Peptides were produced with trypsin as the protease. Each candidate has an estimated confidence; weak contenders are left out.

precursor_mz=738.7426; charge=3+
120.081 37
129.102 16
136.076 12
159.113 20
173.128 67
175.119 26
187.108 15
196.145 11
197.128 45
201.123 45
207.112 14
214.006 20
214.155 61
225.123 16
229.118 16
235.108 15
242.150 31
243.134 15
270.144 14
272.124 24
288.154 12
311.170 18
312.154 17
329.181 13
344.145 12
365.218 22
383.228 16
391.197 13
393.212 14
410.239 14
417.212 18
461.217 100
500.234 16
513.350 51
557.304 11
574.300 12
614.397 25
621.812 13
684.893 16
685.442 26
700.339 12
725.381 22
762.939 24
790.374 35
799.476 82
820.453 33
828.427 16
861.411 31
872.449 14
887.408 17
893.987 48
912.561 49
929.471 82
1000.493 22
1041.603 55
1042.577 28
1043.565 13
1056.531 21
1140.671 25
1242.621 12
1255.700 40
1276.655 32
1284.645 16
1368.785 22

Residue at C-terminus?
Arginine [R].

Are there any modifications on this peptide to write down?
Affirmative: deamidation on N6.

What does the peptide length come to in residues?
20 residues in total.

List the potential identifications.
1) QLSVFN[Deamidated]GVLDVEINATPIKR	99%

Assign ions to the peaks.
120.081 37 F immonium
129.102 16 ?
136.076 12 ?
159.113 20 internal-SV-CO
173.128 67 internal-LS-CO
175.119 26 y1
187.108 15 internal-SV
196.145 11 ?
197.128 45 ?
201.123 45 internal-LS
207.112 14 ?
214.006 20 ?
214.155 61 a2
225.123 16 b2-NH3
229.118 16 internal-LD
235.108 15 ?
242.150 31 b2
243.134 15 internal-EI
270.144 14 internal-ATP
272.124 24 internal-N[Deamidated]GV
288.154 12 ?
311.170 18 b3-H2O
312.154 17 b3-NH3
329.181 13 b3
344.145 12 internal-DVE
365.218 22 ?
383.228 16 internal-ATPI
391.197 13 ?
393.212 14 ?
410.239 14 b4-H2O
417.212 18 ?
461.217 100 ?
500.234 16 ?
513.350 51 y4
557.304 11 b5-H2O
574.300 12 ?
614.397 25 y5
621.812 13 ?
684.893 16 y12²⁺
685.442 26 ?
700.339 12 ?
725.381 22 ?
762.939 24 y14²⁺
790.374 35 ?
799.476 82 y7
820.453 33 y15²⁺
828.427 16 b8-H2O
861.411 31 ?
872.449 14 ?
887.408 17 ?
893.987 48 y16²⁺
912.561 49 y8
929.471 82 ?
1000.493 22 ?
1041.603 55 y9
1042.577 28 ?
1043.565 13 ?
1056.531 21 b10-H2O
1140.671 25 y10
1242.621 12 ?
1255.700 40 y11
1276.655 32 ?
1284.645 16 b12-H2O
1368.785 22 y12

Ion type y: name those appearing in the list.
y1, y4, y5, y7, y8, y9, y10, y11, y12, y14, y15 and y16.

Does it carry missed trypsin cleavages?
The peptide has 1, after K19.